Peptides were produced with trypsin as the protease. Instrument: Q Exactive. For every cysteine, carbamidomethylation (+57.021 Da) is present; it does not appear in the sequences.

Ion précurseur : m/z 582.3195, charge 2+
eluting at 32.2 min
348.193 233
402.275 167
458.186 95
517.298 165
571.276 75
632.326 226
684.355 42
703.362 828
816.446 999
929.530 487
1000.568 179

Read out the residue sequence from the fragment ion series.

The neutral mass is 1162.624 Da for the 2+ precursor at m/z 582.3195.

The y-ion series, read from the C-terminus, with a start of 19.018 (water plus a proton):
y? 402.275: +383.257 = a gap of unknown composition
y? 517.298: +115.023 = D
y? 632.326: +115.028 = D
y? 703.362: +71.036 = A
y? 816.446: +113.084 = L/I
y? 929.530: +113.084 = L/I
y? 1000.568: +71.038 = A
Final y -> MH+: 163.06 = Y

Reading, N- to C-terminus: YALLADD[383.257] (unresolved stretches are given as masses). Each L may be isoleucine.

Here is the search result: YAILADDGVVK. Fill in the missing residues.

The gap of 383.257 is GVVK, calculated 383.253.
The peptide's calculated mass is 1162.623 Da.

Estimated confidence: 99%
Labelled peaks:
y4	402.28
y5	517.30
y6	632.33
y7	703.36
y8	816.45
y9	929.53
y10	1000.57
b3	348.19